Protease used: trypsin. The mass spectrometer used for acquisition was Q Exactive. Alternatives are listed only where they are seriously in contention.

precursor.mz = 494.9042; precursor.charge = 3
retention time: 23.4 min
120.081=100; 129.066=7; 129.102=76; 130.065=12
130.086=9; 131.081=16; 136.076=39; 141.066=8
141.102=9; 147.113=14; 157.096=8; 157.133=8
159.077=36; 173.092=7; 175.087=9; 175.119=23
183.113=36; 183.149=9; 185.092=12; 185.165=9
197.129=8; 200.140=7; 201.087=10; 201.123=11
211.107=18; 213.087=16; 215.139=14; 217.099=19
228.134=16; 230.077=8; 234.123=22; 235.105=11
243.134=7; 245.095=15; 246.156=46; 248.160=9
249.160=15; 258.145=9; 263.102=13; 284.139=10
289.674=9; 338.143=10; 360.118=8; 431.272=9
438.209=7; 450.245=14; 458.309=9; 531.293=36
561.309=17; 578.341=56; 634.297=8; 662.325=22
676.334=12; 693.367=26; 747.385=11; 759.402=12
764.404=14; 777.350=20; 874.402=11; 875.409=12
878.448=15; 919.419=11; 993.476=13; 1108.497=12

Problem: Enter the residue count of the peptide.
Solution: 12 residues.

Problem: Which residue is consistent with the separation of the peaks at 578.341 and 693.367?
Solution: The gap comes to 115.026. The residue that fits is aspartate (D), residue mass 115.027.

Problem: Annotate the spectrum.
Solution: [(147.113, "y1"), (431.272, "y3"), (578.341, "y4"), (289.674, "y4++"), (693.367, "y5"), (764.404, "y6"), (878.448, "y7"), (993.476, "y8"), (1108.497, "y9"), (228.134, "b2"), (129.102, "y1-H2O"), (130.086, "y1-NH3"), (258.145, "y2-NH3"), (561.309, "y4-NH3"), (676.334, "y5-NH3"), (747.385, "y6-NH3"), (211.107, "b2-NH3"), (200.140, "a2"), (120.081, "immonium F")]

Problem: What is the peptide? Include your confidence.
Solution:
  LNFDDNADFRQK (confident, 99%)

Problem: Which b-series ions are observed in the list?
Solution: b2.

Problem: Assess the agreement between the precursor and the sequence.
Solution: m/z (calc) = 494.9039; error = +0.6 ppm.

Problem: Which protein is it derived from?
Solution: Succinate--CoA ligase [ADP-forming] subunit beta, mitochondrial (AA0117_g1765, A0A4Q4NY98, Alternaria alternata), residues 253 to 264; it is shared, with other genes numbering 1.

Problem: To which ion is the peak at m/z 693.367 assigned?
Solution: The signal at m/z 693.367 is annotated y5: the last 5 residues (DFRQK), charge 1+.